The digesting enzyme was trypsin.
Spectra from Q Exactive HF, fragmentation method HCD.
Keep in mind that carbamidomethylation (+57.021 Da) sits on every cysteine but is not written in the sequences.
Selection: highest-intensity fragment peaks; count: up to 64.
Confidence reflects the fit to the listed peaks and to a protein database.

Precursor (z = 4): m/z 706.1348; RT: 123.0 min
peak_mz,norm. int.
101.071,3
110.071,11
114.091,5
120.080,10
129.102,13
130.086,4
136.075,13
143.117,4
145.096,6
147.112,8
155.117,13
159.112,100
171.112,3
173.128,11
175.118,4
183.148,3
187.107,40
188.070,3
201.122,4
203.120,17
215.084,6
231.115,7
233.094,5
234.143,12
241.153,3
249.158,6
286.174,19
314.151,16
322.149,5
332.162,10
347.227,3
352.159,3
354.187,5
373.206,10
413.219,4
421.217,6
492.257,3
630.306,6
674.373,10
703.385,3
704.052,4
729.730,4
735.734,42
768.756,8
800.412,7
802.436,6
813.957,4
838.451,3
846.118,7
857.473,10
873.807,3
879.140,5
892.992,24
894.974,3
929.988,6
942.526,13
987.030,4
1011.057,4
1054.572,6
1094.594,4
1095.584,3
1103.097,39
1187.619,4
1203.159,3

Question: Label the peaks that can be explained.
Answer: 147.11: y1; 234.14: y2; 347.23: y3; 674.37: y7; 1187.62: y12; 813.96: y16²⁺; 857.47: y17²⁺; 892.99: y18²⁺; 942.53: y19²⁺; 1011.06: y20²⁺; 1054.57: y21²⁺; 703.39: y21³⁺; 1103.10: y22²⁺; 735.73: y22³⁺; 768.76: y23³⁺; 1203.16: y24²⁺; 802.44: y24³⁺; 846.12: y25³⁺; 879.14: y26³⁺; 187.11: b2; 286.17: b3; 129.10: y1-H2O; 130.09: y1-NH3; 201.12: y4-NH3²⁺; 159.11: a2; 143.12: internal VA-CO; 171.11: internal VA; 203.12: internal VM-CO; 215.08: internal MT-H2O; 231.12: internal VM; 233.09: internal MT; 314.15: internal VMT-H2O; 322.15: internal PSH; 332.16: internal VMT; 421.22: internal VPSH; 492.26: internal PSHVA; 110.07: imm H

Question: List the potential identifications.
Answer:
#1 SVVMTVPSHVASGLLRPLSESAANALSK | 99%

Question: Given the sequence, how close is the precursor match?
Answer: The theoretical value, m/z 706.1365, yields a relative error of -2.4 ppm.

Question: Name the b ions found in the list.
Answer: b2 and b3.

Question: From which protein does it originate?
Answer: Protoporphyrinogen oxidase 1, chloroplastic (PPOX1, P55826, Arabidopsis thaliana), residues 332 to 359; the same sequence is also encoded elsewhere (other genes: 1).

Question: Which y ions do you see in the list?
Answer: y1, y2, y3, y7, y12, y16, y17, y18, y19, y20, y21, y22, y23, y24, y25 and y26.